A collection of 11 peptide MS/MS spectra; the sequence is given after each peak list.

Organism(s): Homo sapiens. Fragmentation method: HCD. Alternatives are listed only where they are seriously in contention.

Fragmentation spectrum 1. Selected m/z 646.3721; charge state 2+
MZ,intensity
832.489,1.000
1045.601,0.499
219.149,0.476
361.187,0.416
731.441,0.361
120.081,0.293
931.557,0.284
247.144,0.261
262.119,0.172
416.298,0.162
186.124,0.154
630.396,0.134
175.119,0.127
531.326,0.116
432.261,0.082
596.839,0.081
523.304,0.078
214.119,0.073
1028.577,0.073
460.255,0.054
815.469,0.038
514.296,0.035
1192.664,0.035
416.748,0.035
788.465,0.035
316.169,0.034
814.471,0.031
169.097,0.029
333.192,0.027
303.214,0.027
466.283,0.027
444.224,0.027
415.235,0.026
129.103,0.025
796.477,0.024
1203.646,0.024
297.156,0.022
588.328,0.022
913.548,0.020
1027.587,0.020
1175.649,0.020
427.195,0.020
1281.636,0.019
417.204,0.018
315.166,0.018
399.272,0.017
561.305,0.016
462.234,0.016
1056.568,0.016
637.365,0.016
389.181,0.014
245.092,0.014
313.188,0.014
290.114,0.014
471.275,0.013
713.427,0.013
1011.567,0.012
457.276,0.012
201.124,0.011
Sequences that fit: {"VFNVTTVDLKR": 0.99}
Explained peaks:
m/z 120.08: immonium F
m/z 175.12: y_1
m/z 186.12: int NV-CO
m/z 201.12: int VT
m/z 214.12: int NV
m/z 219.15: a_2
m/z 247.14: b_2
m/z 262.12: int FN
m/z 297.16: int NVT-H2O
m/z 303.21: y_2
m/z 315.17: int NVT
m/z 333.19: a_3
m/z 361.19: b_3
m/z 399.27: y_3-NH3
m/z 416.30: y_3
m/z 416.75: y_7^2
m/z 432.26: a_4
m/z 457.28: y_8-H2O^2
m/z 460.26: b_4
m/z 462.23: int FNVT
m/z 466.28: y_8^2
m/z 514.30: y_4-NH3
m/z 523.30: y_9^2
m/z 531.33: y_4
m/z 561.31: b_5
m/z 588.33: y_10-NH3^2
m/z 596.84: y_10^2
m/z 630.40: y_5
m/z 637.37: prec-H2O^2
m/z 713.43: y_6-H2O
m/z 731.44: y_6
m/z 814.47: y_7-H2O
m/z 815.47: y_7-NH3
m/z 832.49: y_7
m/z 913.55: y_8-H2O
m/z 931.56: y_8
m/z 1027.59: y_9-H2O
m/z 1028.58: y_9-NH3
m/z 1045.60: y_9
m/z 1175.65: y_10-NH3
m/z 1192.66: y_10

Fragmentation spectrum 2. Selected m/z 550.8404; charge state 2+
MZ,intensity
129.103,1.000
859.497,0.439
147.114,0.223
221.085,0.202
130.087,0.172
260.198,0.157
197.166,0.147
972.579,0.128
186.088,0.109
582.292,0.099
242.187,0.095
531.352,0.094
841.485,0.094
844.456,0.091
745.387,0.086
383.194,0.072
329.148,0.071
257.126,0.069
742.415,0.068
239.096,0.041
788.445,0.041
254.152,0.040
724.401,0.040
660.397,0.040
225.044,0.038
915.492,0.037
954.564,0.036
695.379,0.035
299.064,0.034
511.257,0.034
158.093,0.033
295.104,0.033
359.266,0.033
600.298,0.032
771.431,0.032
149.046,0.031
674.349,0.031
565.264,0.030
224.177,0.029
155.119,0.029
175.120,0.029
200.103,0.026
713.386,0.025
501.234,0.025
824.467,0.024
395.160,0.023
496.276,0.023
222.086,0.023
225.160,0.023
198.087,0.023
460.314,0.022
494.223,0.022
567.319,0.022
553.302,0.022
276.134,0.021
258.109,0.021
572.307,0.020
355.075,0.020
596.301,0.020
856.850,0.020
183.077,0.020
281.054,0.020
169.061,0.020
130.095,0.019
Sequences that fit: {"KIAQEATVLK": 0.99}
Explained peaks:
m/z 129.10: y_1-H2O
m/z 130.09: y_1-NH3
m/z 147.11: y_1
m/z 224.18: b_2-H2O
m/z 225.16: b_2-NH3
m/z 242.19: b_2
m/z 260.20: y_2
m/z 329.15: int AQE
m/z 359.27: y_3
m/z 460.31: y_4
m/z 531.35: y_5
m/z 553.30: b_5-NH3
m/z 660.40: y_6
m/z 724.40: b_7-H2O
m/z 742.42: b_7
m/z 771.43: y_7-NH3
m/z 788.45: y_7
m/z 824.47: b_8-NH3
m/z 841.49: b_8
m/z 859.50: y_8
m/z 954.56: b_9
m/z 972.58: y_9

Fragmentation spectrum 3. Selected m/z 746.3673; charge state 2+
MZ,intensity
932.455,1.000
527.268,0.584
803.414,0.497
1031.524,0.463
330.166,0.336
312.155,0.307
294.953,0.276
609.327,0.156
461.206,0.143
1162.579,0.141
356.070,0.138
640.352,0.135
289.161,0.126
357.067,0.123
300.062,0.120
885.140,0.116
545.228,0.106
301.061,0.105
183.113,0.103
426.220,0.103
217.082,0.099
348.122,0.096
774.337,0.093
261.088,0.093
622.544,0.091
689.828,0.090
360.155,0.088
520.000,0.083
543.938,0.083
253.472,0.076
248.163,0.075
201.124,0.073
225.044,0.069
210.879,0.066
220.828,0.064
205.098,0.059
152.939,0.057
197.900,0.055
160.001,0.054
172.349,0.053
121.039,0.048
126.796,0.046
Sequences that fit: {"LSEMVEYITHNR": 0.99}
Explained peaks:
m/z 183.11: b_2-H2O
m/z 201.12: b_2
m/z 217.08: int SE
m/z 261.09: int EM
m/z 289.16: y_2
m/z 312.16: b_3-H2O
m/z 330.17: b_3
m/z 348.12: int SEM
m/z 426.22: y_3
m/z 461.21: b_4
m/z 527.27: y_4
m/z 640.35: y_5
m/z 689.83: y_11^2
m/z 803.41: y_6
m/z 932.46: y_7
m/z 1031.52: y_8
m/z 1162.58: y_9

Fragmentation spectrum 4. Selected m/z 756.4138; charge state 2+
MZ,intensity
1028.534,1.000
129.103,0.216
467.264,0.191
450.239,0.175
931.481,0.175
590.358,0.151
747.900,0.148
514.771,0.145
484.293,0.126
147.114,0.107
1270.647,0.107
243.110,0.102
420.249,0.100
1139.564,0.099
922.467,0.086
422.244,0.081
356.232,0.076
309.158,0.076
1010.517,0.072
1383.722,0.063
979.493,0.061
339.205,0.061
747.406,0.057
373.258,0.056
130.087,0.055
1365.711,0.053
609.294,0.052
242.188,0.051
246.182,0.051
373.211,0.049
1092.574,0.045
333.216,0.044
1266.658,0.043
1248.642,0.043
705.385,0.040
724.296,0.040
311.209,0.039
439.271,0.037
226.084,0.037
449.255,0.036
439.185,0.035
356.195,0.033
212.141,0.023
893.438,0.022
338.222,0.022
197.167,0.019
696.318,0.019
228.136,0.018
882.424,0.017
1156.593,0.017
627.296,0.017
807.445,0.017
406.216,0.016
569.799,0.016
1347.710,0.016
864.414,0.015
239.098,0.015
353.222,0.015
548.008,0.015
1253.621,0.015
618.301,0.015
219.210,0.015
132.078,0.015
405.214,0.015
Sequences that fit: {"KLNQPPEDGISSVK": 0.99}
Explained peaks:
m/z 129.10: y_1-H2O
m/z 130.09: y_1-NH3
m/z 147.11: y_1
m/z 228.14: int LN
m/z 242.19: b_2
m/z 243.11: int NQ
m/z 246.18: y_2
m/z 333.22: y_3
m/z 338.22: b_3-H2O
m/z 339.21: b_3-NH3
m/z 356.20: int LNQ
m/z 356.23: b_3
m/z 420.25: y_4
m/z 439.19: int PPED
m/z 467.26: b_4-NH3
m/z 484.29: b_4
m/z 514.77: y_10^2
m/z 569.80: y_11-H2O^2
m/z 590.36: y_6
m/z 609.29: int PPEDGI
m/z 705.39: y_7
m/z 747.41: prec-H2O^2
m/z 747.90: prec-NH3^2
m/z 807.45: b_7
m/z 922.47: b_8
m/z 931.48: y_9
m/z 979.49: b_9
m/z 1010.52: y_10-H2O
m/z 1028.53: y_10
m/z 1092.57: b_10
m/z 1139.56: y_11-NH3
m/z 1156.59: y_11
m/z 1248.64: b_12-H2O
m/z 1253.62: y_12-NH3
m/z 1270.65: y_12
m/z 1347.71: b_13-H2O
m/z 1365.71: b_13
m/z 1383.72: y_13

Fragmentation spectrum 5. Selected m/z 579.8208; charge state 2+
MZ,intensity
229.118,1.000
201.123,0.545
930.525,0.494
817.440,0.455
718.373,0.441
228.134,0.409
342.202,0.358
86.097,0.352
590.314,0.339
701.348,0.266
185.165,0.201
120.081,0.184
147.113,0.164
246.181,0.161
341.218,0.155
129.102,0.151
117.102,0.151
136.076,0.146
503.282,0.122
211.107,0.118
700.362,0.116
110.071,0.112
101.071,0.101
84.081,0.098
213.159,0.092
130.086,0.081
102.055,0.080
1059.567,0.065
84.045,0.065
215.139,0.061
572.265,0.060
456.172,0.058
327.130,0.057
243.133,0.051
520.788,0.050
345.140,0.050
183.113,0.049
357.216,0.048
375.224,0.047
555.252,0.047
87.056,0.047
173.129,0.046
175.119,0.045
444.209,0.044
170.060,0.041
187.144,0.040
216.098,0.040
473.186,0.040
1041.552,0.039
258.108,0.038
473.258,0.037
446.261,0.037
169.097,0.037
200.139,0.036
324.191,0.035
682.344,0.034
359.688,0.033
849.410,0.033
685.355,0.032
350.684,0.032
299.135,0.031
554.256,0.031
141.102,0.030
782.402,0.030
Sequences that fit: {"VQ[+0.9840]LVQSGAEVK": 0.99}
Explained peaks:
m/z 84.05: immonium E-H2O
m/z 84.08: immonium K-NH3
m/z 86.10: immonium L/I
m/z 101.07: immonium Q
m/z 102.06: immonium E
m/z 129.10: y_1-H2O
m/z 130.09: y_1-NH3
m/z 147.11: y_1
m/z 185.17: int LV-CO
m/z 200.14: int VQ-CO
m/z 201.12: a_2
m/z 211.11: b_2-H2O
m/z 213.16: int LV
m/z 215.14: int Q[+0.9840]L-CO
m/z 216.10: int QS
m/z 228.13: int VQ
m/z 229.12: b_2
m/z 243.13: int Q[+0.9840]L
m/z 246.18: y_2
m/z 258.11: int GAE
m/z 324.19: b_3-H2O
m/z 341.22: int LVQ
m/z 342.20: b_3
m/z 345.14: int SGAE
m/z 350.68: y_7-H2O^2
m/z 357.22: y_3-H2O
m/z 359.69: y_7^2
m/z 375.22: y_3
m/z 446.26: y_4
m/z 503.28: y_5
m/z 590.31: y_6
m/z 700.36: y_7-H2O
m/z 701.35: y_7-NH3
m/z 718.37: y_7
m/z 817.44: y_8
m/z 930.53: y_9
m/z 1041.55: y_10-H2O
m/z 1059.57: y_10

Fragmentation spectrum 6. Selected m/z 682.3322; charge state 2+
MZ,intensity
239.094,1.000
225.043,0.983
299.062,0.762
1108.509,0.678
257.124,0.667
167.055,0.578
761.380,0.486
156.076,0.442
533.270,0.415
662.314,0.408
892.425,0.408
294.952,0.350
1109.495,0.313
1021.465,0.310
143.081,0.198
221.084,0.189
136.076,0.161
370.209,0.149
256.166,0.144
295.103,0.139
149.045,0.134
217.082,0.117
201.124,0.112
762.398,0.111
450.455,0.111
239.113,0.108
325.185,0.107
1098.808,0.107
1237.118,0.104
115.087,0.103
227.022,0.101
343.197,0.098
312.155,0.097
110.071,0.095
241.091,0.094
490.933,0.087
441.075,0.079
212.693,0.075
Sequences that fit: {"AALSEMVEYITH": 0.99}
Explained peaks:
m/z 110.07: immonium H
m/z 115.09: a_2
m/z 136.08: immonium Y
m/z 143.08: b_2
m/z 156.08: y_1
m/z 201.12: int LS
m/z 217.08: int SE
m/z 239.11: y_2-H2O
m/z 256.17: b_3
m/z 257.12: y_2
m/z 325.19: b_4-H2O
m/z 343.20: b_4
m/z 370.21: y_3
m/z 533.27: y_4
m/z 662.31: y_5
m/z 761.38: y_6
m/z 892.43: y_7
m/z 1021.47: y_8
m/z 1108.51: y_9

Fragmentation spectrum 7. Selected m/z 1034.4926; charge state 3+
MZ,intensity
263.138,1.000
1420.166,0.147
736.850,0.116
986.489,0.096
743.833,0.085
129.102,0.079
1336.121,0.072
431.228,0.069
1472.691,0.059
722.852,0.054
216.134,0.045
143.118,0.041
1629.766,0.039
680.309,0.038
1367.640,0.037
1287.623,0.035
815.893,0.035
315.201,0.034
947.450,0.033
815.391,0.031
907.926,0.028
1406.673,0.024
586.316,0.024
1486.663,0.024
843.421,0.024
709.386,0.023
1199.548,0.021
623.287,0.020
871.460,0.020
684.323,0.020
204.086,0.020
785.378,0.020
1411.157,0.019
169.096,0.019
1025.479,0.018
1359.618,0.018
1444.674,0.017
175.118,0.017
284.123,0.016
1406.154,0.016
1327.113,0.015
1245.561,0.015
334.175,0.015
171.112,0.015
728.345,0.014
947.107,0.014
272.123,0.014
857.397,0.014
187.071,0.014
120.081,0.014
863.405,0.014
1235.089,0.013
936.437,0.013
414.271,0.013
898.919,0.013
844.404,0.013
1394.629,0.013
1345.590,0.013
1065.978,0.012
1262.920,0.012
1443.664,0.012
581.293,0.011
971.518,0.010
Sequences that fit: {"SKVVGDREN[+0.9840]GSDNLPSSAGSGDKPLSDPAPF": 0.99}
Explained peaks:
m/z 120.08: immonium F
m/z 169.10: int PA
m/z 216.13: b_2
m/z 263.14: y_2
m/z 272.12: int VGD
m/z 284.12: int DPA
m/z 315.20: b_3
m/z 334.18: y_3
m/z 414.27: b_4
m/z 431.23: y_4
m/z 581.29: int PLSDPA
m/z 586.32: b_6
m/z 623.29: b_12^2
m/z 680.31: b_13^2
m/z 736.85: b_14^2
m/z 785.38: b_15^2
m/z 815.39: y_17^2
m/z 815.89: y_17^2 M+1
m/z 843.42: y_8
m/z 863.41: b_17-H2O^2
m/z 871.46: b_8
m/z 898.92: b_18-H2O^2
m/z 907.93: b_18^2
m/z 936.44: b_19^2
m/z 971.52: y_9
m/z 986.49: b_9
m/z 1065.98: b_22^2
m/z 1235.09: b_25^2
m/z 1245.56: b_12
m/z 1287.62: y_13
m/z 1327.11: b_27-H2O^2
m/z 1336.12: b_27^2
m/z 1359.62: b_13
m/z 1411.16: b_29-H2O^2
m/z 1420.17: b_29^2
m/z 1443.66: y_29^2
m/z 1472.69: b_14
m/z 1629.77: y_17

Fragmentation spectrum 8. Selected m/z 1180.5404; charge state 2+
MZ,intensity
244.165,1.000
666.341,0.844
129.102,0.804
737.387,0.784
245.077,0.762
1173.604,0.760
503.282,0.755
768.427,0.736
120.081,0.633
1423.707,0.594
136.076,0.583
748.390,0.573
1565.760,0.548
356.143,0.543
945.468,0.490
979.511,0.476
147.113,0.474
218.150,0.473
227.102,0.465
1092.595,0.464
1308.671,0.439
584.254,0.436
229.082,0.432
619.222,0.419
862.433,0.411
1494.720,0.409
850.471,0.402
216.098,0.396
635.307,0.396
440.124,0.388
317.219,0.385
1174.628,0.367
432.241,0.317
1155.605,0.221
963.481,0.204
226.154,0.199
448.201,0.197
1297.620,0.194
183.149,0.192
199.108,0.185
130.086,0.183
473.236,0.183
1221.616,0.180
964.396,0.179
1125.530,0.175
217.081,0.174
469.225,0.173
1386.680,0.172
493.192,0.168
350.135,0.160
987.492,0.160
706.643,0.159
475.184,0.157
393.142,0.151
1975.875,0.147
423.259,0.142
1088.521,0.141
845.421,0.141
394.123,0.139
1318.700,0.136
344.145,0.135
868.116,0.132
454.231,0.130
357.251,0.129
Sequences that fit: {"[+42.0106]-EFTNTC[+57.0215]AADSEIELAYADVAK": 0.99}
Explained peaks:
m/z 120.08: immonium F
m/z 129.10: y_1-H2O
m/z 130.09: y_1-NH3
m/z 136.08: immonium Y
m/z 147.11: y_1
m/z 218.15: y_2
m/z 317.22: y_3
m/z 350.14: int YAD
m/z 432.24: y_4
m/z 503.28: y_5
m/z 666.34: y_6
m/z 737.39: y_7
m/z 850.47: y_8
m/z 979.51: y_9
m/z 1092.60: y_10
m/z 1221.62: y_11
m/z 1308.67: y_12
m/z 1423.71: y_13
m/z 1494.72: y_14
m/z 1565.76: y_15

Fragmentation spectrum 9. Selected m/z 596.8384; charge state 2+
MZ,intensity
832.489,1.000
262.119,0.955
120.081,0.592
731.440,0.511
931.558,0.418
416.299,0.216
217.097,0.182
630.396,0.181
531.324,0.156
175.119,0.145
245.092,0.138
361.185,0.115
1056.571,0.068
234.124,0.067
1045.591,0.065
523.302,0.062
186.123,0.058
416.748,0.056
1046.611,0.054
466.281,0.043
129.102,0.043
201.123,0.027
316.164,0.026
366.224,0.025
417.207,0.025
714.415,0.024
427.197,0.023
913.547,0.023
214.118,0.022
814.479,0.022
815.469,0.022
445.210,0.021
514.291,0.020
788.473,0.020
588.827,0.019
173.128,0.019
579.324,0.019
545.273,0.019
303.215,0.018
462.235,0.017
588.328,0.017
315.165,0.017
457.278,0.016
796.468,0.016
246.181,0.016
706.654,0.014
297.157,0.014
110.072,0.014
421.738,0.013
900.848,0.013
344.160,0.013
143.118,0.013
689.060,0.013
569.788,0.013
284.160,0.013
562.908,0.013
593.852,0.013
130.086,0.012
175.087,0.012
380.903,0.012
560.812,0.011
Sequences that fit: {"FNVTTVDLKR": 0.99}
Explained peaks:
m/z 120.08: immonium F
m/z 173.13: int VT-CO
m/z 175.12: y_1
m/z 186.12: int NV-CO
m/z 201.12: int VT
m/z 214.12: int NV
m/z 234.12: a_2
m/z 245.09: b_2-NH3
m/z 262.12: b_2
m/z 297.16: int NVT-H2O
m/z 303.22: y_2
m/z 315.17: int NVT
m/z 344.16: b_3-NH3
m/z 361.19: b_3
m/z 366.22: y_6^2
m/z 416.30: y_3
m/z 416.75: y_7^2
m/z 445.21: b_4-NH3
m/z 457.28: y_8-H2O^2
m/z 462.24: b_4
m/z 466.28: y_8^2
m/z 523.30: y_9^2
m/z 531.32: y_4
m/z 545.27: b_5-H2O
m/z 588.33: prec-NH3^2
m/z 588.83: prec-NH3^2 M+1
m/z 630.40: y_5
m/z 714.42: y_6-NH3
m/z 731.44: y_6
m/z 814.48: y_7-H2O
m/z 815.47: y_7-NH3
m/z 832.49: y_7
m/z 913.55: y_8-H2O
m/z 931.56: y_8
m/z 1045.59: y_9

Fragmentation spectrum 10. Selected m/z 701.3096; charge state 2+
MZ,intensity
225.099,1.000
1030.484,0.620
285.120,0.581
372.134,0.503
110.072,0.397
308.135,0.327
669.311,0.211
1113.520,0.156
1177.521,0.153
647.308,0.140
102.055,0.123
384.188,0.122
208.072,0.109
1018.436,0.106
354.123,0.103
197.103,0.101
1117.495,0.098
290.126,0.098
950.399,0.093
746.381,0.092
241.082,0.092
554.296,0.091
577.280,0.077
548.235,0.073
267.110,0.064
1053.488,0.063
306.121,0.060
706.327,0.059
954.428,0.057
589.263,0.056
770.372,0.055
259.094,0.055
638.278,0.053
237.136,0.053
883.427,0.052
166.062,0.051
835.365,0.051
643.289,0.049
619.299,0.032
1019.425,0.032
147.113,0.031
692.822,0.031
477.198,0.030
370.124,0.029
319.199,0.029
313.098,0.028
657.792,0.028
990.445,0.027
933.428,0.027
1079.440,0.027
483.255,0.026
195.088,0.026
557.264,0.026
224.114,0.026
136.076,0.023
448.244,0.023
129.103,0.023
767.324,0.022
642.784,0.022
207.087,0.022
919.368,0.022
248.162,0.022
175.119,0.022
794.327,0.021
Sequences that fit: {"SHM[+15.9949]PYTDAVVHE": 0.99}
Explained peaks:
m/z 102.06: immonium E
m/z 110.07: immonium H
m/z 136.08: immonium Y
m/z 197.10: a_2
m/z 207.09: b_2-H2O
m/z 225.10: b_2
m/z 237.14: int VH
m/z 267.11: y_2-H2O
m/z 285.12: y_2
m/z 308.14: b_3-CH4SO
m/z 354.12: b_3-H2O
m/z 372.13: b_3
m/z 384.19: y_3
m/z 477.20: int PYTD
m/z 483.26: y_4
m/z 548.24: int PYTDA
m/z 554.30: y_5
m/z 557.26: y_10-CH4SO^2
m/z 589.26: y_10^2
m/z 647.31: int PYTDAV
m/z 657.79: y_11^2
m/z 669.31: y_6
m/z 770.37: y_7
m/z 919.37: b_8
m/z 933.43: y_8
m/z 954.43: b_9-CH4SO
m/z 1018.44: b_9
m/z 1030.48: y_9
m/z 1113.52: y_10-CH4SO
m/z 1117.50: b_10
m/z 1177.52: y_10

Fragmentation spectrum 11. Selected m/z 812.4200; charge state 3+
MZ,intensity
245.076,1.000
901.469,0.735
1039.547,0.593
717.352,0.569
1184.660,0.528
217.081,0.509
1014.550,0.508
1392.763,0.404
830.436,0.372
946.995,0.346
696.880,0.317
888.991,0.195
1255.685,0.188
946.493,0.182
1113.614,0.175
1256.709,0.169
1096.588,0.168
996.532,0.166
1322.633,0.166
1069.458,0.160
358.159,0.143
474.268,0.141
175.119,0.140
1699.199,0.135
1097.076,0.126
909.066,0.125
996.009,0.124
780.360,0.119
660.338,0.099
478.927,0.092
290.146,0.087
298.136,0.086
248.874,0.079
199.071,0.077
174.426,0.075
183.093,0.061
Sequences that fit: {"N[+0.9840]ELSVDEAALHAAVIAINEAIDR": 0.99}
Explained peaks:
m/z 175.12: y_1
m/z 217.08: a_2
m/z 245.08: b_2
m/z 290.15: y_2
m/z 358.16: b_3
m/z 474.27: y_4
m/z 696.88: y_13^2
m/z 717.35: y_6
m/z 830.44: y_7
m/z 888.99: y_17^2
m/z 901.47: y_8
m/z 946.49: y_18^2
m/z 947.00: y_18^2 M+1
m/z 996.53: y_9-H2O
m/z 1014.55: y_9
m/z 1039.55: y_20^2
m/z 1096.59: y_10-NH3
m/z 1113.61: y_10
m/z 1184.66: y_11
m/z 1255.69: y_12
m/z 1322.63: b_13
m/z 1392.76: y_13